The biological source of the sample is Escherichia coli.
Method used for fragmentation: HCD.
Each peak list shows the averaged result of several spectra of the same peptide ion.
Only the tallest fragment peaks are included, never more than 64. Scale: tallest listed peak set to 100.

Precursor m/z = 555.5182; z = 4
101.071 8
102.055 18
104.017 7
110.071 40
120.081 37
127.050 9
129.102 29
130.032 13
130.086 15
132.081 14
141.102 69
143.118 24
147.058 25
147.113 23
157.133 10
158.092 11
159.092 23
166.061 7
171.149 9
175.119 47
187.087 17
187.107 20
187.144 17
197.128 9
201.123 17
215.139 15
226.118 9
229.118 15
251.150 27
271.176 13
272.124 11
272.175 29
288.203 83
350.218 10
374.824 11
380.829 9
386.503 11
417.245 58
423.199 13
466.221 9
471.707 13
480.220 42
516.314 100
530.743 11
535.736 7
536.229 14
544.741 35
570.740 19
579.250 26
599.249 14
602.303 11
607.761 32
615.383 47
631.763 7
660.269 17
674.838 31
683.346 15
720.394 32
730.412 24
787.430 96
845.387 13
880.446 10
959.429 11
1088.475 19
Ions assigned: {"175.119": "y1 +R", "288.203": "y2 +I", "417.245": "y3 +E", "516.314": "y4 +V", "615.383": "y5 +V", "730.412": "y6 +D", "787.430": "y7 +G", "251.150": "b2 +LH", "350.218": "b3 +V", "602.303": "b5 +HD", "845.387": "b7 +EN", "423.199": "b7^2", "959.429": "b8 +N", "480.220": "b8^2", "1088.475": "b9 +E", "544.741": "b9^2", "631.763": "b10^2 +C[Propionamide]", "660.269": "b11^2 +G", "158.092": "y1-17", "271.176": "y2-17", "471.707": "b8-17^2", "535.736": "b9-18^2", "536.229": "b9-17^2", "201.123": "int. VE-28", "229.118": "int. VE", "272.124": "int. GDV", "102.055": "Imm-E", "110.071": "Imm-H"}
Proposed peptide: LHVHDENNEC[Propionamide]GIGDVVEIR [99%]
PTMs: propionamide on C10
Elemental formula: C92H147N29O33S
Cleavages seen: 15 of 18
From protein: Small ribosomal subunit protein uS17 (rpsQ, P0AG63)
Species: Escherichia coli